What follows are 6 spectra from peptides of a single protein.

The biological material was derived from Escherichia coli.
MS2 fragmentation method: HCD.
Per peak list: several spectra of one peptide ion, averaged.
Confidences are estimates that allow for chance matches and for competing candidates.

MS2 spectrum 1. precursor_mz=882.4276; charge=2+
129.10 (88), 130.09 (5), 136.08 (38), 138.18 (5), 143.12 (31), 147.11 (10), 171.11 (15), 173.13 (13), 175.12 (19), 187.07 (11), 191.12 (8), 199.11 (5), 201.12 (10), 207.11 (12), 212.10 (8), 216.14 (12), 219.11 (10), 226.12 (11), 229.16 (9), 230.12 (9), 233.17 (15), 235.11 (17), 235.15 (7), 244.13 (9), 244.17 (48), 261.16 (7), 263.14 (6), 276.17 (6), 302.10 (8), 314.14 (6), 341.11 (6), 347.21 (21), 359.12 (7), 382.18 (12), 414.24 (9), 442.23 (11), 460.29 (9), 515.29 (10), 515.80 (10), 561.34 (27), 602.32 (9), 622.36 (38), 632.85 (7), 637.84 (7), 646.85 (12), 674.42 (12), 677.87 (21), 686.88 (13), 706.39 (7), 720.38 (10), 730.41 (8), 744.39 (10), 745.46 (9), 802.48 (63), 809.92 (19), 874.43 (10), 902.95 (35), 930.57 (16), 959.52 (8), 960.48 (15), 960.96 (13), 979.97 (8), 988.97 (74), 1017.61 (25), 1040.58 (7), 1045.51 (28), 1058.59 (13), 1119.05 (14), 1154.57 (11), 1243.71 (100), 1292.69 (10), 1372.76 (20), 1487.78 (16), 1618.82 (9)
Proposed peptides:
1. EM(ox)DEPESKGAITIATR, 99%
Annotated peaks:
mz,ion
175.12,y1
276.17,y2
347.21,y3
460.29,y4
561.34,y5
674.42,y6
745.46,y7
802.48,y8
930.57,y9
1017.61,y10
1243.71,y12
622.36,y12 2+
1372.76,y13
686.88,y13 2+
1487.78,y14
744.39,y14 2+
677.87,y13-H2O 2+
314.14,int. PES
442.23,int. PESK

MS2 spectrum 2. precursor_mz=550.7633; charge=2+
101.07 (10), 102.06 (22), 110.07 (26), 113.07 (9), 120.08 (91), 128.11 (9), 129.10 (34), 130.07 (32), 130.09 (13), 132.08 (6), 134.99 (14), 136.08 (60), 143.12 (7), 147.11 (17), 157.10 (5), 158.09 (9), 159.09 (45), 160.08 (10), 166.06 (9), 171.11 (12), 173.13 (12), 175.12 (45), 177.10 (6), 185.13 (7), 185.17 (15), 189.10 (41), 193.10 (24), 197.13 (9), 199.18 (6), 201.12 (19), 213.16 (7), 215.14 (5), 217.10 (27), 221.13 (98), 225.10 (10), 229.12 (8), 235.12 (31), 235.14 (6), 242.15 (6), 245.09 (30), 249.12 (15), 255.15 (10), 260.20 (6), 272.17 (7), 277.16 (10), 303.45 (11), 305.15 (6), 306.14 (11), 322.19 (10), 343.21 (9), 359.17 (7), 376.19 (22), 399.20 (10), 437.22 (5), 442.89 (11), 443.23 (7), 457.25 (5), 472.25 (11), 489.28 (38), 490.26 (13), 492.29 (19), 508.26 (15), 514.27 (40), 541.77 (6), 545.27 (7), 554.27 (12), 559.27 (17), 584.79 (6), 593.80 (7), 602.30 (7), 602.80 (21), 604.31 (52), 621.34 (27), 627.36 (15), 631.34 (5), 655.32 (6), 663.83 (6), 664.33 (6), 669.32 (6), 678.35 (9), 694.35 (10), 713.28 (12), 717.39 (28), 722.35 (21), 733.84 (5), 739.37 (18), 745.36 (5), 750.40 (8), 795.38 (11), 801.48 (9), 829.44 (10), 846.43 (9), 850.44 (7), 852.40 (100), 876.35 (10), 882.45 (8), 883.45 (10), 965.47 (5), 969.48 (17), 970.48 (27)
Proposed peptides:
1. TFGM(carb)EGLFR, 99%
Annotated peaks:
mz,ion
175.12,y1
322.19,y2
492.29,y4
621.34,y5
795.38,y6
852.40,y7
249.12,b2
306.14,b3
158.09,y1-NH3
604.31,y5-NH3
221.13,a2
102.06,immonium E
120.08,immonium F

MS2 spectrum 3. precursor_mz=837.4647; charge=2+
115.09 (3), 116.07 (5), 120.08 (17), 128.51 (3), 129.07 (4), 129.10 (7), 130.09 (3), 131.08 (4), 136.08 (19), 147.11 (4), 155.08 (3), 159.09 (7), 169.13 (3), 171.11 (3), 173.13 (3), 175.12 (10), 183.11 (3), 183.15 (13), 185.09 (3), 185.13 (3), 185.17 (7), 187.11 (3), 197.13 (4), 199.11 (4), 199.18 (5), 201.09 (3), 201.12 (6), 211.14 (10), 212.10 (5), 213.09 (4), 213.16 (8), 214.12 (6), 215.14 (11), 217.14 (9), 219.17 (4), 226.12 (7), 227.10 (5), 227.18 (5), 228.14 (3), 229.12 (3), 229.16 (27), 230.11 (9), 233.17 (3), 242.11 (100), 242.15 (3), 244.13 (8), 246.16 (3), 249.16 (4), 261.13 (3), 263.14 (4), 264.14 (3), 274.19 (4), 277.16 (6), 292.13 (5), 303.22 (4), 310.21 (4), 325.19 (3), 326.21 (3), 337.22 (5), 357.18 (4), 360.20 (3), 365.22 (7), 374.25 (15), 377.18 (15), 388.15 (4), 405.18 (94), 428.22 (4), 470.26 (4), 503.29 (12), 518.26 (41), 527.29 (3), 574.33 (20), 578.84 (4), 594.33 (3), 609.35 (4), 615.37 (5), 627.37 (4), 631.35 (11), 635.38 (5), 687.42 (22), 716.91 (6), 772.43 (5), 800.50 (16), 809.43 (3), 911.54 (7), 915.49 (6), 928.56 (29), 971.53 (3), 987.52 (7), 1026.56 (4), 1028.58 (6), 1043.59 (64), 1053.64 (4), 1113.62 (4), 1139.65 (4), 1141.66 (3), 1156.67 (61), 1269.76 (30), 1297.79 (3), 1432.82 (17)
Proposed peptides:
1. (ac)-AQYLIDQLLAEARK, 99%
Annotated peaks:
mz,ion
147.11,y1
303.22,y2
374.25,y3
503.29,y4
574.33,y5
687.42,y6
800.50,y7
928.56,y8
1043.59,y9
1156.67,y10
578.84,y10 2+
1269.76,y11
635.38,y11 2+
1432.82,y12
716.91,y12 2+
242.11,b2
405.18,b3
518.26,b4
631.35,b5
987.52,b8
129.10,y1-H2O
130.09,y1-NH3
911.54,y8-NH3
1026.56,y9-NH3
1139.65,y10-NH3
772.43,y13-NH3 2+
388.15,b3-NH3
214.12,a2
377.18,a3
185.13,int. LA
199.18,int. LI-CO
201.09,int. AE
201.12,int. ID-CO
227.18,int. LI
229.12,int. ID
242.15,int. QL
249.16,int. YL-CO
264.14,int. QY-CO
277.16,int. YL
292.13,int. QY
357.18,int. IDQ
428.22,int. AEAR
470.26,int. LIDQ
136.08,immonium Y

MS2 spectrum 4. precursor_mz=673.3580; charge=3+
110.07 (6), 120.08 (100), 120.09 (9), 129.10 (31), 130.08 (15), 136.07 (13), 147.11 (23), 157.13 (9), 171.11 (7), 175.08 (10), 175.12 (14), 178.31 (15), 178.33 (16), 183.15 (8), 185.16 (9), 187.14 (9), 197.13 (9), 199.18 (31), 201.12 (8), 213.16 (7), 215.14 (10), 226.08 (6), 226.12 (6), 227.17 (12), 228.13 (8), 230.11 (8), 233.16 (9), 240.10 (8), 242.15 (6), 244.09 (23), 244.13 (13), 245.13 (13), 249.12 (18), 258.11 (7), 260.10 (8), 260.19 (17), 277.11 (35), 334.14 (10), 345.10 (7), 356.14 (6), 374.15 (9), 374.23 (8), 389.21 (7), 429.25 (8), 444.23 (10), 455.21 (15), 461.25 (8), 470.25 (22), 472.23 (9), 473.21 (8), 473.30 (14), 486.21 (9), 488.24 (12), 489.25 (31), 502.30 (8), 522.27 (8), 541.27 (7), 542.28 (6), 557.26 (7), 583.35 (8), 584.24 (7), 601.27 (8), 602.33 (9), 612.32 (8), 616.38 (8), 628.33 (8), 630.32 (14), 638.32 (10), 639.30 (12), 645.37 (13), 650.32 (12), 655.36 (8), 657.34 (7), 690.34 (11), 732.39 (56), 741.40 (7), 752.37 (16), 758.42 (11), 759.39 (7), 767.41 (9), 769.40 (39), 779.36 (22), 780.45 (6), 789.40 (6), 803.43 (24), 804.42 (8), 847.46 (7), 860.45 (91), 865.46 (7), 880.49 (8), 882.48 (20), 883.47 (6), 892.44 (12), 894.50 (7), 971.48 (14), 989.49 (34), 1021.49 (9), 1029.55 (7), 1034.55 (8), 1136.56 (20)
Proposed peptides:
1. IINELEGIFEGAG(ox)WNVIK, 99%
Annotated peaks:
mz,ion
147.11,y1
260.19,y2
473.30,y4
732.39,y6
803.43,y7
860.45,y8
989.49,y9
1136.56,y10
227.17,b2
470.25,b4
769.40,b7
882.48,b8
1029.55,b9
129.10,y1-H2O
130.08,y1-NH3
971.48,y9-H2O
752.37,b7-NH3
865.46,b8-NH3
199.18,a2
741.40,a7
171.11,int. GI
185.16,int. VI-CO
213.16,int. VI
226.08,int. NE-H2O
228.13,int. IN
240.10,int. EGA-H2O
244.09,int. NE
249.12,int. FE-CO
258.11,int. EGA
260.10,int. G(ox)W
277.11,int. FE
334.14,int. FEG
374.15,int. G(ox)WN
473.21,int. G(ox)WNV
486.21,int. NELE
120.08,immonium F
804.42,y7 isotope
883.47,b8 isotope

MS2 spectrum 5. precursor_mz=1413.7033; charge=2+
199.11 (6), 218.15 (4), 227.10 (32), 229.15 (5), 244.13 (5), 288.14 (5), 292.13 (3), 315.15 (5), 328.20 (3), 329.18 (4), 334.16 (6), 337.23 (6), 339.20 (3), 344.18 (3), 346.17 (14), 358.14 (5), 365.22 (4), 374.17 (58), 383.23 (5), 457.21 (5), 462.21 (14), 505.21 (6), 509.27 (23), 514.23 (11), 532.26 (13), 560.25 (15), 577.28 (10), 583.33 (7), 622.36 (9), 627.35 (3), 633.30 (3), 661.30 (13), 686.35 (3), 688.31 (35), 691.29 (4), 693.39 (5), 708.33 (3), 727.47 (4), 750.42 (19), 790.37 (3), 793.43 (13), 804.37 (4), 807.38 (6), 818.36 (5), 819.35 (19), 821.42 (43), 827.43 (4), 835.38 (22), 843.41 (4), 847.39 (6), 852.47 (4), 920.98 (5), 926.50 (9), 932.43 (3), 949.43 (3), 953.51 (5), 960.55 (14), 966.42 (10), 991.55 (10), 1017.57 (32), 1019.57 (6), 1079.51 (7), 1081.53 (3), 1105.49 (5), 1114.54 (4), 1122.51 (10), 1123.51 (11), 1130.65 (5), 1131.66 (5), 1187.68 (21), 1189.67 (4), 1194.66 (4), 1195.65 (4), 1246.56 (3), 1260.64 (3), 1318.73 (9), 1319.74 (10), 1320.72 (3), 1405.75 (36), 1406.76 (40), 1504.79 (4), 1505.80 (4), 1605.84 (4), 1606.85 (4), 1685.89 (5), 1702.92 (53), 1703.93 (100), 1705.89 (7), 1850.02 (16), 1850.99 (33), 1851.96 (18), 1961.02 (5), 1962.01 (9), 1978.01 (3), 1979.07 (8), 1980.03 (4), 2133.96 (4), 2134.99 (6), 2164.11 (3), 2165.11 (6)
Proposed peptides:
1. LMPEF(no2)WQFPTVSMGLGPIGAIYQAK, 98%
Annotated peaks:
mz,ion
218.15,y2
509.27,y4
622.36,y5
693.39,y6
750.42,y7
960.55,y9
1017.57,y10
1130.65,y11
1187.68,y12
1318.73,y13
1405.75,y14
1504.79,y15
1605.84,y16
1702.92,y17
1850.02,y18
1978.01,y19
2164.11,y20
328.20,y3-H2O
329.18,y3-NH3
1685.89,y17-NH3
1961.02,y19-NH3
339.20,int. PIGA
346.17,int. FPT
358.14,int. MPE
462.21,int. WQF
1131.66,y11 isotope
1319.74,y13 isotope
1320.72,y13 2nd isotope
1406.76,y14 isotope
1505.80,y15 isotope
1606.85,y16 isotope
1703.93,y17 isotope
1962.01,y19-NH3 isotope
2165.11,y20 isotope

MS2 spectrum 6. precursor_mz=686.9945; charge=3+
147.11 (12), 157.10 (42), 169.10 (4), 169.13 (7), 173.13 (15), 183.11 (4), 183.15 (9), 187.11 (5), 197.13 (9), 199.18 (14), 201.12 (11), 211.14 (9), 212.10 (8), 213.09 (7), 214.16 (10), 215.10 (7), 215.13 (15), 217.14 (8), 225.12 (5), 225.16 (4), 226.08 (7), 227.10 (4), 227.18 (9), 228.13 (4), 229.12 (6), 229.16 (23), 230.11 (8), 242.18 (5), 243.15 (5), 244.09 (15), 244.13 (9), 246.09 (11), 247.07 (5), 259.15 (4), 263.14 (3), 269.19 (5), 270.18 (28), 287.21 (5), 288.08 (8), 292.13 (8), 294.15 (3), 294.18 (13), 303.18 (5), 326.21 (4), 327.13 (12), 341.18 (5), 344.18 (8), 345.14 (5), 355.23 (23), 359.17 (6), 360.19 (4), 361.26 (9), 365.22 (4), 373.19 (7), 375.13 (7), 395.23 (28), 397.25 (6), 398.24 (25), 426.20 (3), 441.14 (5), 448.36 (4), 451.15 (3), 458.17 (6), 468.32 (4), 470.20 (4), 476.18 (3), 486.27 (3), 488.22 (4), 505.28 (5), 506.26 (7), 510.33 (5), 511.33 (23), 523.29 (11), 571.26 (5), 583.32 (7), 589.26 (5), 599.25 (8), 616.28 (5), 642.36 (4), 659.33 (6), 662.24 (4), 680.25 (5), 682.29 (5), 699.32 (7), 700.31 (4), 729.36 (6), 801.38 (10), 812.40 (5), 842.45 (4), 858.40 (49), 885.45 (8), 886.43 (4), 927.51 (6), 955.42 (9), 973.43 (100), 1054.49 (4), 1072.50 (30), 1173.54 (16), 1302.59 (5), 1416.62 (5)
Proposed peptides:
1. LIQLM(co2)NETVDGDYQTFK, 99%
Annotated peaks:
mz,ion
147.11,y1
294.18,y2
395.23,y3
523.29,y4
801.38,y6
858.40,y7
973.43,y8
1072.50,y9
1173.54,y10
1302.59,y11
1416.62,y12
227.18,b2
355.23,b3
468.32,b4
886.43,b7
505.28,y4-H2O
506.26,y4-NH3
955.42,y8-H2O
1054.49,y9-H2O
700.31,y12-NH3 2+
199.18,a2
288.08,int. DGD
327.13,int. NET-H2O
345.14,int. NET
451.15,int. DGDY

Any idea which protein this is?
Pyruvate dehydrogenase E1 component (aceE, P0AFG8).

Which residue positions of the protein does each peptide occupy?
AQYLIDQLLAEARK (33-46), LMPEFWQFPTVSMGLGPIGAIYQAK (183-207), EMDEPESKGAITIATR (233-248), IINELEGIFEGAGWNVIK (275-292), LIQLMNETVDGDYQTFK (311-327), TFGMEGLFR (526-534).

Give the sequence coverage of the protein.
The sequence coverage is 99 of 887 residues, equal to 11%.